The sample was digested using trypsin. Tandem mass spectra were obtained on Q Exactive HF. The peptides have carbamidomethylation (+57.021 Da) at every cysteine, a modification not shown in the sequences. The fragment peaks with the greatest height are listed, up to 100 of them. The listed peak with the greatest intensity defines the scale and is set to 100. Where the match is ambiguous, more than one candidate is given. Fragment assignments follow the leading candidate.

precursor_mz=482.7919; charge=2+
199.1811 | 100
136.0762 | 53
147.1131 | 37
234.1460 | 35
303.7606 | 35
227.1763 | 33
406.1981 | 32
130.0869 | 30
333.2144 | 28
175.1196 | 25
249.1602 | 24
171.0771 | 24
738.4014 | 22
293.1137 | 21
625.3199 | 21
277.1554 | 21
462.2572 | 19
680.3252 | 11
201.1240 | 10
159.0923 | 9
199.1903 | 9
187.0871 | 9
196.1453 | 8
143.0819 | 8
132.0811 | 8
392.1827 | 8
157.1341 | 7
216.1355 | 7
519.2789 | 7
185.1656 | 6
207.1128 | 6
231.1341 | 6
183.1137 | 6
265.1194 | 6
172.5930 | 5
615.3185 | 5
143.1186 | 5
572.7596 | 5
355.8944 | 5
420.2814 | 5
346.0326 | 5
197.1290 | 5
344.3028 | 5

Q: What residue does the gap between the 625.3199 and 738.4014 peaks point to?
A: The two peaks differ by 113.0815; this matches leucine or isoleucine (L/I), residue mass 113.0841.

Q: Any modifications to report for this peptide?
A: No.

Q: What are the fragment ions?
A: 147.1131 y1; 234.1460 y2; 333.2144 y3; 462.2572 y4; 625.3199 y5; 738.4014 y6; 227.1763 b2; 130.0869 y1-NH3; 216.1355 y2-H2O; 199.1811 a2; 249.1602 internal-IY-CO; 265.1194 internal-YE-CO; 277.1554 internal-IY; 293.1137 internal-YE; 392.1827 internal-YEV; 406.1981 internal-IYE; 519.2789 internal-LIYE; 136.0762 Imm-Y

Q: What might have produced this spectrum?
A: LLIYEVSK
Conf.: 99%

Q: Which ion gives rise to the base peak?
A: m/z 199.1811 is a2: the first 2 residues (LL), charge 1+, minus CO.

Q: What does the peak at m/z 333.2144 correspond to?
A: Assignment for m/z 333.2144: y3, i.e. the last 3 residues (VSK), charge 1+.